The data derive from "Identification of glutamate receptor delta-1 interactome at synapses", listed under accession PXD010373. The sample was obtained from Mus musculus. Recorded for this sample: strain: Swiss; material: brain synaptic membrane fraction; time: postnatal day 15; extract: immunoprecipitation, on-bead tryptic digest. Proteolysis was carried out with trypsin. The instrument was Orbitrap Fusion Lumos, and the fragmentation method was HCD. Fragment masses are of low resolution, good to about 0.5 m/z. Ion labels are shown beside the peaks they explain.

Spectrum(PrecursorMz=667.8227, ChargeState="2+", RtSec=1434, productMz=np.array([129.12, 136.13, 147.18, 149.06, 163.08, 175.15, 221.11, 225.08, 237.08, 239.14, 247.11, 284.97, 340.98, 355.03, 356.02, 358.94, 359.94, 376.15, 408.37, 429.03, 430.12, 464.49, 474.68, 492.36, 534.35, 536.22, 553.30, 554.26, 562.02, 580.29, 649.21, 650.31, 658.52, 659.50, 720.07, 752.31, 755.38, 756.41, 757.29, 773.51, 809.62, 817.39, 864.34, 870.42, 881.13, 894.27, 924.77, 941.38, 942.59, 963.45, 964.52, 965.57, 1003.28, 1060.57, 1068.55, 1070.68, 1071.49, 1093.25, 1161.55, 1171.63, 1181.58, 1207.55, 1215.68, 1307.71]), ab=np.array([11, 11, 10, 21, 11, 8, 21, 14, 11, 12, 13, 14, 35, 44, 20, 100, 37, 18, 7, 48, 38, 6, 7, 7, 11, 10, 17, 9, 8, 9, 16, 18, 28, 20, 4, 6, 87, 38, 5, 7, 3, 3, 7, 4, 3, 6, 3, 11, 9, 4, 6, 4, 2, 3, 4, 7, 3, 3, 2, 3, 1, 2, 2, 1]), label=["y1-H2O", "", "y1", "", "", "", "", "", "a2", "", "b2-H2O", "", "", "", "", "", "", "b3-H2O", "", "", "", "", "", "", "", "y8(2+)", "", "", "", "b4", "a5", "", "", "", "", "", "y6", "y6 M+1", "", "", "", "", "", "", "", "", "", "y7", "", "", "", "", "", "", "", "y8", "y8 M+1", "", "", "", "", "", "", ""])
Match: YTEWPPEREK (very strong, 99%)
Calculated monoisotopic mass: 1333.6303 Da
Precursor error: +0.4 ppm
Intensity explained: 27%
Bonds covered: 4 of 9
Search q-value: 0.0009
Species: Mus musculus
Precursor neutral mass: 1333.631 Da
Residues whose order the peaks leave open: Y1-T2, P5-E9